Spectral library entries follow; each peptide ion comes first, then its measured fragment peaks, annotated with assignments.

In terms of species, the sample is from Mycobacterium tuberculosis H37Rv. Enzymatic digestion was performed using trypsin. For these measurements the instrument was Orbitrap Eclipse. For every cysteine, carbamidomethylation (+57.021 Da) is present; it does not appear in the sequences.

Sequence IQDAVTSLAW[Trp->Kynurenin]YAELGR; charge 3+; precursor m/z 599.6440
* 110.071/108
* 120.081/261
* 129.102/109
* 136.076/353 = immonium Y
* 146.060/159
* 173.129/151
* 174.055/161
* 175.119/288 = y1
* 181.652/119
* 183.113/152
* 200.139/597
* 201.124/176
* 217.082/239
* 217.135/115
* 228.135/146
* 232.141/126 = y2
* 242.150/135 = b2
* 245.077/124
* 254.150/110
* 262.121/108
* 324.131/136
* 345.226/181 = y3
* 357.178/159 = b3
* 369.178/127
* 430.291/188
* 432.307/241
* 456.293/304
* 462.256/203
* 474.269/316 = y4
* 497.792/143
* 501.316/142
* 527.281/125 = b5
* 536.284/133
* 545.306/937 = y5
* 551.260/177
* 561.324/200
* 572.351/188
* 581.353/120
* 585.332/161
* 607.320/118
* 632.362/435
* 664.342/230
* 679.347/152
* 697.354/249 = b7-H2O
* 700.366/194
* 708.370/1000 = y6
* 715.364/127 = b7
* 718.359/146
* 761.408/257
* 763.404/256
* 799.437/115
* 800.439/130
* 834.447/427
* 835.452/430
* 848.437/474
* 849.442/479
* 897.522/244
* 898.450/510 = y7
* 948.529/122
* 969.484/386 = y8
* 1032.553/111
* 1033.557/118
* 1131.627/112
* 1132.625/154
How sure: good, 90%

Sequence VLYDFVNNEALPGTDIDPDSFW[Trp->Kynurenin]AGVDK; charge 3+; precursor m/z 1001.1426
* 129.102/50 = y1-H2O
* 147.113/57 = y1
* 155.081/88 = PG internal
* 181.665/80
* 185.165/146 = a2
* 213.087/60 = DP internal
* 213.160/62 = b2
* 256.130/111 = PGT internal
* 262.140/129 = y2
* 300.119/53 = PDS internal
* 325.152/61
* 353.147/156
* 358.136/54 = NNE internal
* 371.157/577 = PGTD internal
* 392.184/60 = LYD internal
* 418.230/197 = y4
* 429.174/77 = NNEA internal
* 456.247/117
* 484.241/157 = PGTDI internal
* 489.269/186 = y5
* 491.253/63 = b4
* 525.239/70 = YDFV internal
* 563.266/192 = y10²⁺
* 581.258/120
* 599.270/536 = PGTDID internal
* 637.268/68
* 638.320/137 = b5
* 662.321/58 = y6-NH3
* 679.344/140 = y6
* 712.356/50
* 737.384/103 = b6
* 739.374/59
* 798.399/86
* 806.914/52
* 826.411/96 = y7
* 838.437/76
* 851.426/63 = b7
* 853.392/117 = y16-H2O²⁺
* 862.397/402 = y16²⁺
* 882.363/63
* 913.442/215 = y8
* 918.934/73 = y17²⁺
* 952.480/54
* 965.471/71 = b8
* 979.426/81
* 1028.464/104 = y9
* 1049.464/79
* 1077.492/71 = b9-NH3
* 1094.515/139 = b9
* 1107.509/57 = y10-H2O
* 1115.572/64
* 1125.522/1000 = y10
* 1142.560/62
* 1148.528/127 = b10-NH3
* 1165.556/191 = b10
* 1183.688/54
* 1240.551/408 = y11
* 1255.643/71
* 1256.649/86
* 1261.637/58
* 1278.641/68 = b11
* 1288.748/55
* 1353.633/82 = y12
* 1361.723/73
How sure: good, 90%